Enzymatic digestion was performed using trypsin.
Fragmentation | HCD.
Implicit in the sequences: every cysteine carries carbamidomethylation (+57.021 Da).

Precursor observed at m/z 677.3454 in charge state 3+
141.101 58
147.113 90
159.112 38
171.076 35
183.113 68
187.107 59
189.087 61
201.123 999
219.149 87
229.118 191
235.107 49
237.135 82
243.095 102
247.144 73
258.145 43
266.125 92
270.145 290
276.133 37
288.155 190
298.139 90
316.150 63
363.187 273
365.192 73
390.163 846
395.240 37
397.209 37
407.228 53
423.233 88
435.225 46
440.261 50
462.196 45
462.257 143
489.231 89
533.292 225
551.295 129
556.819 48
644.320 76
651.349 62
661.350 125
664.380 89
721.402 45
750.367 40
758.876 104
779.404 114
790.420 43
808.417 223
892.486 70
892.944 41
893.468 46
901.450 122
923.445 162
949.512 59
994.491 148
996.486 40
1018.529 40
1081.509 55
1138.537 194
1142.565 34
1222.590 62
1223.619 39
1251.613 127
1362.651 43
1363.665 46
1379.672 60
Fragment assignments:
ion	m/z
y1	147.113
y3	363.187
y4	462.257
y5	533.292
y6	661.350
y7	808.417
y8	923.445
y9	994.491
y10	1081.509
y11	1138.537
y12	1251.613
y13	1379.672
y14^2	758.876
y17^2	901.450
b2	229.118
b3	316.150
b6	651.349
b7	779.404
b8	892.486
b9	949.512
b12	1222.590
y2-18	258.145
y6-17	644.320
y7-18	790.420
y9-17^2	489.231
y13-17	1362.651
y14-17^2	750.367
y17-17^2	892.944
b3-18	298.139
b4-18	397.209
b10-18	1018.529
a2	201.123
a3	288.155
internal-SV-28	159.112
internal-SV	187.107
internal-VH	237.135
internal-HQ	266.125
internal-FQ	276.133
internal-VHQ	365.192
internal-SVVH	423.233
internal-ADFQ	462.196
y13-17 iso1	1363.665
Best hit: DLSVVHQLGSADFQAVSEK
Confidence: 0.99
Monoisotopic mass: 2029.0116 Da
Error: +1.3 ppm
Source protein: UDP-N-acetylglucosamine--N-acetylmuramyl-(pentapeptide) pyrophosphoryl-undecaprenol N-acetylglucosamine transferase (murG, Q6MIG1)
Residues: 216-234
Observed mass: 2029.014 Da
Stretches of unproven order: D1-L2, S17-E18